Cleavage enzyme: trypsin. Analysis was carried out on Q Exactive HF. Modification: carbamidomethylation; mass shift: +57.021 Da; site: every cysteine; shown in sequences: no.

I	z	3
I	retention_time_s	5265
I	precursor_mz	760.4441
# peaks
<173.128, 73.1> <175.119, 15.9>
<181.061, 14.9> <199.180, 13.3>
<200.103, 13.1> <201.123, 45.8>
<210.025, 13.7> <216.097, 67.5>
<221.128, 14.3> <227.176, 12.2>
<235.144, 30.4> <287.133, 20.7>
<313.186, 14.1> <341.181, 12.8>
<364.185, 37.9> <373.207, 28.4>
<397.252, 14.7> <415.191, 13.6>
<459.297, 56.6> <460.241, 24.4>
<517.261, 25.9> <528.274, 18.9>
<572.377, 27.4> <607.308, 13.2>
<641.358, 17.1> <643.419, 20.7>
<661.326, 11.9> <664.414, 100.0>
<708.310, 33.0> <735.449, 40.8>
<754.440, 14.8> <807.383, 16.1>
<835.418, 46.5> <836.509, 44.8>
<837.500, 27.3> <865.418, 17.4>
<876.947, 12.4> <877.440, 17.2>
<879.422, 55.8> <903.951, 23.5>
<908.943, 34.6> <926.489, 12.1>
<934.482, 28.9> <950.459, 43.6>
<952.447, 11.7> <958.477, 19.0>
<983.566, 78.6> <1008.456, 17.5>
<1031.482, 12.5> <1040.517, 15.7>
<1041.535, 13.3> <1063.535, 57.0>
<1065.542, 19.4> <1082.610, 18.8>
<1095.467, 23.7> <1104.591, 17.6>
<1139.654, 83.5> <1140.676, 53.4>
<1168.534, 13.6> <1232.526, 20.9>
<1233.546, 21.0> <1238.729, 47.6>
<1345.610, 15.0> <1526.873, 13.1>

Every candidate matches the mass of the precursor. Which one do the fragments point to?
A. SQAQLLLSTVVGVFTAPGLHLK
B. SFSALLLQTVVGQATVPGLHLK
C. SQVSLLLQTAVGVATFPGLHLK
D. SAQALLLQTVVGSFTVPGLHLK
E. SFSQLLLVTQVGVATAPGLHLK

A, sequence SQAQLLLSTVVGVFTAPGLHLK. b and y ions that find a matching peak: 14 for A, 2 for B, 7 for C, 3 for D and 4 for E.

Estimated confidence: 99%
Explained peaks: 216.097 is b2 | 287.133 is b3 | 313.186 is AQL internal | 397.252 is y3 | 415.191 is b4 | 528.274 is b5 | 641.358 is b6 | 664.414 is y6 | 735.449 is y7 | 754.440 is b7 | 836.509 is y8 | 983.566 is y9 | 1139.654 is y11 | 1140.676 is b11 | 1238.729 is y12 | 1526.873 is b15-H2O